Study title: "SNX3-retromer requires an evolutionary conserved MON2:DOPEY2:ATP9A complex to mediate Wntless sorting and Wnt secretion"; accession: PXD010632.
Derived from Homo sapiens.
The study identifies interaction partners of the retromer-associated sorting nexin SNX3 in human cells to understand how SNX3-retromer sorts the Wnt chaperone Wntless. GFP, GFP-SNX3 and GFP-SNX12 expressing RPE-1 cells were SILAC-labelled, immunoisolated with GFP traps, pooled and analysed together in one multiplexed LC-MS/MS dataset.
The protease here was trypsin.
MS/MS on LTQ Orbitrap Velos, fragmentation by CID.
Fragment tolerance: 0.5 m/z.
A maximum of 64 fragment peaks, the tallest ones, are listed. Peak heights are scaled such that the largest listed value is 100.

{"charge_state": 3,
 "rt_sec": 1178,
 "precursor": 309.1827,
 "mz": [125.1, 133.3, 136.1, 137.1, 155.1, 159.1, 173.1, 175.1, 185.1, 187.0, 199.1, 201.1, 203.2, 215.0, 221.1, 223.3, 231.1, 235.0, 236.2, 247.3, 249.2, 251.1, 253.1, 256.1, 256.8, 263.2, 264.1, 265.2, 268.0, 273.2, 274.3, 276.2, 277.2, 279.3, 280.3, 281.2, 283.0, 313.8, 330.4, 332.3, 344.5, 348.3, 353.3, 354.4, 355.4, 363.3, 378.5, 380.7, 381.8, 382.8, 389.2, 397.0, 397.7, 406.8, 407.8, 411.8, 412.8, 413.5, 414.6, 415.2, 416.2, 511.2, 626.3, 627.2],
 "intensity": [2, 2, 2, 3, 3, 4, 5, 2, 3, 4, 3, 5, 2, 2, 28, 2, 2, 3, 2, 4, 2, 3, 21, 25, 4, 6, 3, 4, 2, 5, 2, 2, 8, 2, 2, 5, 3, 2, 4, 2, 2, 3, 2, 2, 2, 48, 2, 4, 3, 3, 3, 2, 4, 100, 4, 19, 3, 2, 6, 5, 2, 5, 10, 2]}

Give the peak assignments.
155.1 y1 | 348.3 y3 | 511.2 y4 | 256.1 y4++ | 626.3 y5 | 363.3 y6++ | 406.8 y7++ | 201.1 b2 | 415.2 b4 | 173.1 a2 | 136.1 Y immonium | 416.2 b4 isotope | 627.2 y5 isotope

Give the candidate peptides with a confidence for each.
- LSVDYGK[Label:13C(6)15N(2)]K[Label:13C(6)15N(2)]	confident

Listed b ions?
b2 and b4.

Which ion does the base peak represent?
m/z 406.8 is y7++: the last 7 residues (SVDYGKK), charge 2+.

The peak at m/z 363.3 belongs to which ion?
m/z 363.3 is y6++: the last 6 residues (VDYGKK), charge 2+.

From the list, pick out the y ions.
y1, y3, y4, y5, y6 and y7.